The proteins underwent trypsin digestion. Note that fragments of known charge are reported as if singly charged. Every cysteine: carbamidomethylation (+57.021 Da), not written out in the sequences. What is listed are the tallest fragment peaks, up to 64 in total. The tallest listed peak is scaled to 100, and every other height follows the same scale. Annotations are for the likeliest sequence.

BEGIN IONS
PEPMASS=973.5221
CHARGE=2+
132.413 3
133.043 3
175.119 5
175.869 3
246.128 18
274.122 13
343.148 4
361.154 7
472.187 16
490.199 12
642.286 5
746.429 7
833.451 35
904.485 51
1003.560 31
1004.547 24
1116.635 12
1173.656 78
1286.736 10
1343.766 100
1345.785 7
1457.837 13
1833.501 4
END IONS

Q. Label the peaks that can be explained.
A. y1 +R 175.119 | y8 746.429 | y9 +S 833.451 | y10 +A 904.485 | y11 +V 1003.560 | y12 +L 1116.635 | y13 +G 1173.656 | y14 +L 1286.736 | y15 +G 1343.766 | b2 +CL 274.122 | b3 +S 361.154 | b4 +E 490.199 | b3-18 343.148 | b4-18 472.187 | b6-18 642.286 | a1 133.043 | a2 246.128

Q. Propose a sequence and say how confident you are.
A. CLSEIGLGLVASGGTATALR
Confidence: 95%

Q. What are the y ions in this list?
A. y1, y8, y9, y10, y11, y12, y13, y14 and y15.